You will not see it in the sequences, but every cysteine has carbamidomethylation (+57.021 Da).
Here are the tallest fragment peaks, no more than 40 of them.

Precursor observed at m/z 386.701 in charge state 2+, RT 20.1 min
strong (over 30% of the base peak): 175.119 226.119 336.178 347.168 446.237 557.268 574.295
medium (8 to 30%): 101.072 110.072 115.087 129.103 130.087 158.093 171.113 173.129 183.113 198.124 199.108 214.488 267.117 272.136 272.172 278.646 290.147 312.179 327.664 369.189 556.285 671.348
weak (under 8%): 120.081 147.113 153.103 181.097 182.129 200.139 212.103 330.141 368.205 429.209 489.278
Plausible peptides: {"TPQVGDR": 0.99}
Theoretical neutral mass: 771.3875 Da; Share of listed intensity explained: 77%
Matched peaks:
imm(Q): 101.072
y1-17: 158.093
a2: 171.113
y1: 175.119
b2-18: 181.097
int PQ-28: 198.124
b2: 199.108
int PQ: 226.119
y2-18: 272.136
y5-18^2+: 278.646
y2: 290.147
y6-17^2+: 327.664
y3-17: 330.141
y6^2+: 336.178
y3: 347.168
y4-17: 429.209
y4: 446.237
y5-18: 556.285
y5-17: 557.268
y5: 574.295
y6: 671.348

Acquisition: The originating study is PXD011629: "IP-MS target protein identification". The sample: material: SDS-PAGE gel band of immunoprecipitate; treatment: immunoprecipitation with monoclonal antibody; extract: antibody pull-down, in-gel digest. Proteins were cut into peptides with trypsin. The peptide ions were fragmented by HCD.